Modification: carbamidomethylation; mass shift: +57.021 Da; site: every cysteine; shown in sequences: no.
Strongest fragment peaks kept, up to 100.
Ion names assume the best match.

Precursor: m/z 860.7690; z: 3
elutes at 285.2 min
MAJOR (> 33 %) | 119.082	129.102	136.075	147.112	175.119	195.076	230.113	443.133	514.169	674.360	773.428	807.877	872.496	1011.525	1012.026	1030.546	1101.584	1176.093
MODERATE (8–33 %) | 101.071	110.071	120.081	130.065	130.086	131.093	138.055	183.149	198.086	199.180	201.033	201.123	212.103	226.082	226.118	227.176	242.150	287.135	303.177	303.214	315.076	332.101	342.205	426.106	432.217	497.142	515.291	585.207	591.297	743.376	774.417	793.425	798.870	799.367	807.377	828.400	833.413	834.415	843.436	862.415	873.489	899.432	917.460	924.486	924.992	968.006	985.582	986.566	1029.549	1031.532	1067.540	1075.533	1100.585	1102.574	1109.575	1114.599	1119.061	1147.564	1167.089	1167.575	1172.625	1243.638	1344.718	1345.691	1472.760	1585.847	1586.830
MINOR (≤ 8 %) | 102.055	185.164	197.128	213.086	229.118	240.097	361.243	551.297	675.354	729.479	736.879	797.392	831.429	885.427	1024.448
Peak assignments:
175.119  y1 +R
303.177  y2 +Q
432.217  y3 +Q(+0.98)
674.360  y5 +NK
773.428  y6 +V
872.496  y7 +V
985.582  y8 +L
1344.718  y11 +TEE
1472.760  y12 +Q
736.879  y12^2
1585.847  y13 +L
793.425  y13^2
924.486  y15^2 +YV
968.006  y16^2 +S
1011.525  y17^2 +S
1119.061  y19^2 +SQ
1147.564  y20^2 +G
1176.093  y21^2 +G
230.113  b2 +TQ
287.135  b3 +G
1167.089  y21-18^2
1167.575  y21-17^2
212.103  b2-18
213.086  b2-17
101.071  immonium Q
102.055  immonium E
136.075  immonium Y
924.992  y15^2 13C
1012.026  y17^2 13C
Suggested sequence: TQGGSQSSYVLQTEELVVNKQ(+0.98)QR (strong); else TQGGSQSSYVLQTEELVVNKQQ(+0.98)R (very weak); else TQGGSQSSYVLQTEELVVN(+0.98)KQQR (very weak)
The doubt is over which residue is modified.
Mods: deamidation on Q21
Bonds covered: 16 of 22
Protein match: Semenogelin-2 (SEMG2, Q02383)
Position in protein: 186-208
Species: Homo sapiens

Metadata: This one is from Homo sapiens. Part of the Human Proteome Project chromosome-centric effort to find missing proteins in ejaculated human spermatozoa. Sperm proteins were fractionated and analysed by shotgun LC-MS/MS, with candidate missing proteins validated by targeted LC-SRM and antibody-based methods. Sample details: material: ejaculated spermatozoa. The protein sample was treated with trypsin for digestion. Fragmentation technique: HCD.